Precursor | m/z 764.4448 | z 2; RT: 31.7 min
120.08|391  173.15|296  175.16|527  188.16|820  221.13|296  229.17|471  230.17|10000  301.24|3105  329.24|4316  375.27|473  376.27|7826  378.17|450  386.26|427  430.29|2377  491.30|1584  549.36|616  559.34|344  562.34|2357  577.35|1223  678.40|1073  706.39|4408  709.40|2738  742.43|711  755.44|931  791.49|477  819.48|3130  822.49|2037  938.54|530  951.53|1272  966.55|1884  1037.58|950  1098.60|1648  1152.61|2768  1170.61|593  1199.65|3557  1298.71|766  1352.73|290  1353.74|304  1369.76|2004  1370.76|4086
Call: [TMT6plex]-VTFELFADK[TMT6plex] (almost certain, 99%)
Modifications: a TMT 6/10/11-plex tag on the N-terminus and a TMT 6/10/11-plex tag on K9; Mass error: +0.0 ppm; Bond coverage: 8 of 8; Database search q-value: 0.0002; Protein match: Peptidyl-prolyl cis-trans isomerase (D0EKR3); Location: 20-28; Taxon: Gallus gallus; Precursor neutral mass: 1526.875 Da; Residues whose order the peaks leave open: none
Annotation: 120.08 imm. F, 230.17 tag ion, 301.24 a1, 329.24 b1, 376.27 y1, 378.17 internal TFE, 430.29 b2, 491.30 y2, 549.36 a3, 559.34 b3-H2O, 562.34 y3, 577.35 b3, 678.40 a4, 706.39 b4, 709.40 y4, 755.44 parent-H2O++, 791.49 a5, 819.48 b5, 822.49 y5, 951.53 y6, 966.55 b6, 1037.58 b7, 1098.60 y7, 1152.61 b8, 1199.65 y8

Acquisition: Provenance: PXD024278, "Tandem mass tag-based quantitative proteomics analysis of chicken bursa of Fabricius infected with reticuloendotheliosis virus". Sample: Gallus gallus. Sample conditions: strain: specific-pathogen-free chicken; material: bursa of Fabricius; fraction: 5. Protease: trypsin. Fragmentation: HCD; instrument: Q Exactive Plus.